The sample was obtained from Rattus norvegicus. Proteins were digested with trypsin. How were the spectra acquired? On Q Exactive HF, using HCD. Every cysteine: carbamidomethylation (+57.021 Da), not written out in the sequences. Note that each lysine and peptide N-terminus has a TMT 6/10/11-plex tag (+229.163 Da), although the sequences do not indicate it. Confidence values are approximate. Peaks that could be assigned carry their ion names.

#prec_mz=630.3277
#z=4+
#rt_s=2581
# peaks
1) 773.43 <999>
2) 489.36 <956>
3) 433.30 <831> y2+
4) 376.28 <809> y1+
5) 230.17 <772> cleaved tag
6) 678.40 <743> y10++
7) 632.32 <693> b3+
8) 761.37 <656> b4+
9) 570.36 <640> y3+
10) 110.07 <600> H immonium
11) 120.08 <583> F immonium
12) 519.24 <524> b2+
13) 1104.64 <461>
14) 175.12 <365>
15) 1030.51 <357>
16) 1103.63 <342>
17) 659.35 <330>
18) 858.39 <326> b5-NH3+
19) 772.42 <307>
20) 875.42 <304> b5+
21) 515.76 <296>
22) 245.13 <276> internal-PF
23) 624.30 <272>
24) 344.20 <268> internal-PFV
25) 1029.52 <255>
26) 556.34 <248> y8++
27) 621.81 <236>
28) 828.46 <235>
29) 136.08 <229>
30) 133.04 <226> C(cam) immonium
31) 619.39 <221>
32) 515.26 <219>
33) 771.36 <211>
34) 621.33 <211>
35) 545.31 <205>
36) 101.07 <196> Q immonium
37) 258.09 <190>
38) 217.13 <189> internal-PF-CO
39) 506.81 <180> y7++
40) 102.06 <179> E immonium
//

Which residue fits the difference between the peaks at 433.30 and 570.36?
The spacing of 137.06 matches histidine (H), whose residue mass is 137.06.

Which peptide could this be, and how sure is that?
CELENCQPFVVETLHGK [near certain, 99%]

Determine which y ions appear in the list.
y1, y2, y3, y7, y8 and y10.

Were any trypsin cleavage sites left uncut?
Missed sites: 0.

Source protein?
Amidophosphoribosyltransferase (Ppat, P35433), residues 100 to 116.

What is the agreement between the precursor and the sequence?
+2.2 ppm, based on a calculated m/z of 630.3263.